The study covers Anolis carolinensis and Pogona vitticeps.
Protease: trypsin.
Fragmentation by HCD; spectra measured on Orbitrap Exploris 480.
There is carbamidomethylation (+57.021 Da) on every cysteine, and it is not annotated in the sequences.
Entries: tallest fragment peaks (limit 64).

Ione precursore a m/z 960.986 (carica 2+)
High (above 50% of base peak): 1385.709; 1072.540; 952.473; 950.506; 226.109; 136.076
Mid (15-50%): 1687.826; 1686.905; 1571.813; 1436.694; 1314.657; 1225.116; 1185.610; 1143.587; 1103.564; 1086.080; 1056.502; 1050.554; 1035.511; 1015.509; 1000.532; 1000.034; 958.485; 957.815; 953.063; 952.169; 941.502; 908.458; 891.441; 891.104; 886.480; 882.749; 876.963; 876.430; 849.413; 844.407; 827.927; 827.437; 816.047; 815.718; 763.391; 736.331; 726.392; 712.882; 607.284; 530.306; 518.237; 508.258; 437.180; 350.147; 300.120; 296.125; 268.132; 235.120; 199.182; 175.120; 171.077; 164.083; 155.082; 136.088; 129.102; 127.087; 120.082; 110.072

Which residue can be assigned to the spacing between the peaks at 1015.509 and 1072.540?
With a residue mass of 57.021, glycine (G) matches the gap of 57.031.

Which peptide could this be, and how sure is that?
- (+26)-HADSVAELGEQIDNLQR	very likely

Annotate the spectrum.
m/z 110.072: imm H
m/z 136.088: a1
m/z 164.083: b1
m/z 175.120: y1
m/z 235.120: b2
m/z 350.147: b3
m/z 437.180: b4
m/z 508.258: y8^2+
m/z 518.237: b10^2+
m/z 530.306: y4
m/z 607.284: b6
m/z 736.331: b7
m/z 849.413: b8
m/z 886.480: y7
m/z 952.473: prec-17^2+
m/z 1015.509: y8
m/z 1072.540: y9
m/z 1185.610: y10
m/z 1314.657: y11
m/z 1385.709: y12
m/z 1571.813: y14